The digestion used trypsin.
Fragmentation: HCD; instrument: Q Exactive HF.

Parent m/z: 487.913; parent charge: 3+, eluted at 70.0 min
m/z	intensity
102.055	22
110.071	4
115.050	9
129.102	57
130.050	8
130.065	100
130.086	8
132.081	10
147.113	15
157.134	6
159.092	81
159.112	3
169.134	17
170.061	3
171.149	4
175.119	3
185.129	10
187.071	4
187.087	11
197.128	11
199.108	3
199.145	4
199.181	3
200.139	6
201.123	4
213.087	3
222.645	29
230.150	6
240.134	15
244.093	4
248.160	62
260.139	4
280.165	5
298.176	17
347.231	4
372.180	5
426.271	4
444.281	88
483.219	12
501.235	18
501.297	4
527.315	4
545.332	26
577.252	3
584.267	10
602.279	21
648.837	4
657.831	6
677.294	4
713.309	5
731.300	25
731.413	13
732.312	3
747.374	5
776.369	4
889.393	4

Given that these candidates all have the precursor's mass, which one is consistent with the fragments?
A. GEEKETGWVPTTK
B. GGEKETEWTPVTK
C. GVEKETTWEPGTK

GGEKETEWTPVTK, candidate B. Ion matches (b and y): 5 for A, 11 for B and 2 for C.

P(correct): 99%
Marked peaks: imm E (102.055); b2 (115.050); y1-H2O (129.102); y1-NH3 (130.086); y1 (147.113); imm W (159.092); internal PV-CO (169.134); internal GE (187.071); internal PV (197.128); internal TP (199.108); internal VT (201.123); y4^2 (222.645); y2-H2O (230.150); b3 (244.093); y2 (248.160); internal TPV-H2O (280.165); internal TPV (298.176); y3 (347.231); y4-H2O (426.271); y4 (444.281); b5-H2O (483.219); b5 (501.235); y5-H2O (527.315); y5 (545.332); b6-H2O (584.267); b6 (602.279); b7-H2O (713.309); y6 (731.413)